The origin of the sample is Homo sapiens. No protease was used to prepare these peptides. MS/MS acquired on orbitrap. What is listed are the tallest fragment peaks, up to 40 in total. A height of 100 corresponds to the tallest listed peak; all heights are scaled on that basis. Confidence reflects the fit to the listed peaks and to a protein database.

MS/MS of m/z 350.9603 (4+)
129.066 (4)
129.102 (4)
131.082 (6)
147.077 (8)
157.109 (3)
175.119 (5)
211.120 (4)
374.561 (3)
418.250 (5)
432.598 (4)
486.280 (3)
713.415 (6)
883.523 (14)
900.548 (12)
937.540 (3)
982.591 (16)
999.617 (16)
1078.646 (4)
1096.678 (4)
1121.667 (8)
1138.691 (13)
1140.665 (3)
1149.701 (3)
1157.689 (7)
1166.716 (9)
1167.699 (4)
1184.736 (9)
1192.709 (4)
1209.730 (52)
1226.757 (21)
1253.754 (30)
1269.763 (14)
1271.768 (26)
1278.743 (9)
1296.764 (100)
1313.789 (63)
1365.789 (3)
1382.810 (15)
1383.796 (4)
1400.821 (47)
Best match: SSARVGLARARTR
Probability: 90%
Other contenders: -
Modified residues: none | Chemical formula: C56H105N25O17 | Calculated mass: 1399.8120 Da | Intensity explained: 67% | Neutral mass: 1399.812 Da | Order taken from the database: A3-R4, G6-T12
Assigned peaks:
147.077 a2
157.109 y1-H2O
175.119 y1
486.280 y4-NH3
713.415 y6-NH3
883.523 y8-NH3
900.548 y8
982.591 y9-NH3
999.617 y9
1138.691 y10-NH3
1209.730 y11-NH3
1226.757 y11
1296.764 y12-NH3
1313.789 y12
1400.821 precursor